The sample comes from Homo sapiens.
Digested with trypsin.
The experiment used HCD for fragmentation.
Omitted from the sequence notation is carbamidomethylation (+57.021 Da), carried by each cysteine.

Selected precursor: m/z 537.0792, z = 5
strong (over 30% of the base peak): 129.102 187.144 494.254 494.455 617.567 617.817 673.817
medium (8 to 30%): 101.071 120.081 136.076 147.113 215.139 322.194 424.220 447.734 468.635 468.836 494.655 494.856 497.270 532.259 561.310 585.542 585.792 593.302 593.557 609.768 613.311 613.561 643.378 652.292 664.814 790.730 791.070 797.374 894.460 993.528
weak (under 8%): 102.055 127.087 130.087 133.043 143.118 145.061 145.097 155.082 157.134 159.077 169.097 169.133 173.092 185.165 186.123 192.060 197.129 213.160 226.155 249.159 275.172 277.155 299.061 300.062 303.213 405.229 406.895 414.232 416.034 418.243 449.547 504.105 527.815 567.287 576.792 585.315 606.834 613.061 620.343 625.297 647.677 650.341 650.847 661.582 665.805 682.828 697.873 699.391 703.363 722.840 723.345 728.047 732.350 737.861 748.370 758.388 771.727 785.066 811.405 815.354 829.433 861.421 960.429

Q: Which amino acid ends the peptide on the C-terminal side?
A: K, lysine.

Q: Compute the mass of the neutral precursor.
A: It comes to 2680.360 Da, via (m/z − 1.00728) × 5.

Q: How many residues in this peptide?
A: Number of residues: 24.

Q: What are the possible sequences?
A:
1. TLPGMNRPIQVKPADSESRGEDRK | very high, 99%

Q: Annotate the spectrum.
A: 101.07 -> Imm-Q, 102.06 -> Imm-E, 129.10 -> y1-H2O, 130.09 -> y1-NH3, 147.11 -> y1, 187.14 -> a2, 197.13 -> b2-H2O, 215.14 -> b2, 303.21 -> y2, 418.24 -> y3, 424.22 -> y7++, 449.55 -> y12+++, 494.25 -> y22^5, 494.46 -> y22^5 M+1, 494.66 -> y22^5 M+2, 494.86 -> y22^5 M+3, 532.26 -> y9++, 664.81 -> y12-H2O++, 673.82 -> y12++, 728.05 -> y19+++, 737.86 -> y13++, 771.73 -> y20+++, 790.73 -> y21+++, 791.07 -> y21+++ M+1, 829.43 -> y7-H2O, 894.46 -> precursor+++